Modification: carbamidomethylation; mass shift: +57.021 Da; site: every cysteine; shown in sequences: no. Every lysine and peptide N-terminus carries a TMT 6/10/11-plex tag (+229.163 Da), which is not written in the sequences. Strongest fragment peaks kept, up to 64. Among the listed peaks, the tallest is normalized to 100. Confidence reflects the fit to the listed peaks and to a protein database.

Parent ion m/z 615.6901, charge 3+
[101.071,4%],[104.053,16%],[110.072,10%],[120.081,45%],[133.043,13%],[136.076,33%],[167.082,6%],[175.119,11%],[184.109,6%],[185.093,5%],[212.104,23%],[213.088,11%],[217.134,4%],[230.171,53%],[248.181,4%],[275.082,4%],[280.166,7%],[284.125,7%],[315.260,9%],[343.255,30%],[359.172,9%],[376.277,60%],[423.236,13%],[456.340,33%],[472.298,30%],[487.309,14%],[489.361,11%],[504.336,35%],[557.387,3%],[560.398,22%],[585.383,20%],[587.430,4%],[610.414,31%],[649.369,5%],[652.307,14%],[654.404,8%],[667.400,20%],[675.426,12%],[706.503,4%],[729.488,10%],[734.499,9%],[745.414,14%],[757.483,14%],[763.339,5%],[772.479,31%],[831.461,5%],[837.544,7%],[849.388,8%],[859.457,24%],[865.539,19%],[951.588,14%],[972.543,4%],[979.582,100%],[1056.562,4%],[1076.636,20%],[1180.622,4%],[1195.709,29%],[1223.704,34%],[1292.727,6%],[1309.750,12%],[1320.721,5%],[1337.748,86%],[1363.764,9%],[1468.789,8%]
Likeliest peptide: LEICNLTPDALK (confidence 99%)
Chemical formula: C76[13C]8H143N17[15N]2O24S
Monoisotopic mass: 1844.0483 Da
Precursor error: +0.1 ppm
Explained intensity: 31%
Bonds covered: 11 of 11
Assigned peaks:
Imm-C(cam): 133.043
tag ion: 230.171
int(PDA): 284.125
a1: 315.260
b1: 343.255
y1: 376.277
b2: 472.298
y2: 489.361
a3: 557.387
y3: 560.398
b3: 585.383
y4: 675.426
b4: 745.414
y5: 772.479
a5: 831.461
b5: 859.457
b6: 972.543
b7-NH3: 1056.562

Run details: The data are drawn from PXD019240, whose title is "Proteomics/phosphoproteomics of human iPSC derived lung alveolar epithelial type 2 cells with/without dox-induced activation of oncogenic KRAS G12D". Species sampled: Homo sapiens. Conditions of this sample: strain: iPSC line with NKX2-1 GFP and SFTPC tdTomato reporters; material: iPSC-derived alveolar epithelial type 2 cells; genotype: doxycycline-inducible KRAS G12D in AAVS1; extract: whole proteome; tmt mix: doxycycline vs vehicle. Peptides were generated by digestion with trypsin. What were the spectra measured on? Q Exactive HF-X. Note that fragments of known charge are reported as if singly charged.